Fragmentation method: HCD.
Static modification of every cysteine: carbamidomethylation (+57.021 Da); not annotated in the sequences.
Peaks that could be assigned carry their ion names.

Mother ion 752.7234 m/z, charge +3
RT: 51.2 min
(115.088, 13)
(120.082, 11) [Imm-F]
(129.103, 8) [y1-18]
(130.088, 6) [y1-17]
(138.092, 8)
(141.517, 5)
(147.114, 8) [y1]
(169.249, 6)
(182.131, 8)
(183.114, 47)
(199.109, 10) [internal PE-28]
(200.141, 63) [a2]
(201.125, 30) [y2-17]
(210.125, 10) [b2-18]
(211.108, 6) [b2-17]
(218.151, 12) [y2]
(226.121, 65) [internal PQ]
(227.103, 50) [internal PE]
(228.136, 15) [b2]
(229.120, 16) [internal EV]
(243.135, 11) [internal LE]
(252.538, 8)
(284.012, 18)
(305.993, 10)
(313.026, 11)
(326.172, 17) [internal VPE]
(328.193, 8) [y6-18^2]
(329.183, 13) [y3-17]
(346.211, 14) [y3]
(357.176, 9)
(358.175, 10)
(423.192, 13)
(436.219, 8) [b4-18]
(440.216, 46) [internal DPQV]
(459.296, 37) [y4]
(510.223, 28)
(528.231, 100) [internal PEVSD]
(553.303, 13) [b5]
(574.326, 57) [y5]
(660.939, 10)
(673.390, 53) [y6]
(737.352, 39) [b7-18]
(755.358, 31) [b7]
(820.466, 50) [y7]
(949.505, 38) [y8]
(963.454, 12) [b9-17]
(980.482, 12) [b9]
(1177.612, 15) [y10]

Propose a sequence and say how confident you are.
QVPEVSDPQVDLEFVDLQAK
Confidence in the match: 99%

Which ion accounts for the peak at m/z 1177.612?
The peak at m/z 1177.612 is the ion y10, which here means the last 10 residues (DLEFVDLQAK), charge 1+.

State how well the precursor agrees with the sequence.
A theoretical m/z of 752.7180 puts the error at +7.2 ppm.

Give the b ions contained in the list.
b2, b5, b7 and b9.

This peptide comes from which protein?
Putative uncharacterized protein ZNF436-AS1 (ZNF436-AS1, Q8NC38), residues 64 to 83.